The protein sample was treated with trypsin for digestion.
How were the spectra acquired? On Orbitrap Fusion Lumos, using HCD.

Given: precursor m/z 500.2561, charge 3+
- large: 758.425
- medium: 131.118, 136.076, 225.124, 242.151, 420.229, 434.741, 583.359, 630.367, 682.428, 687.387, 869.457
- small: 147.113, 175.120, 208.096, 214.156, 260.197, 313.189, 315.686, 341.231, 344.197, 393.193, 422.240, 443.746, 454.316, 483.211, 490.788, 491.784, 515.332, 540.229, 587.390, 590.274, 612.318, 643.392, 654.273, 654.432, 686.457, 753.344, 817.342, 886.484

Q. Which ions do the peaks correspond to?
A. {"Imm-Y": 136.076, "y1": 175.120, "b3": 341.231, "y3": 393.193, "b4": 454.316, "y4": 540.229, "b5": 583.359, "y5-CH4SO": 590.274, "y5": 654.273, "a6": 654.432, "b6": 682.428, "y6-CH4SO": 753.344, "y6": 817.342}

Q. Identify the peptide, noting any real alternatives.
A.
  RALLEVYNM[+15.9949]MSR, 0.90
  RALLEVYNMM[+15.9949]SR, 0.05
The peaks do not settle the modification site.
Looks chimeric with: IQAGPIC[+57.0215]IK, 2+, precursor 500.29. Ions: y1 147.113, b2 242.151, y2 260.197, b3 313.189, y3 420.229, y5 630.367, y6 687.387, y7 758.425, y8 886.484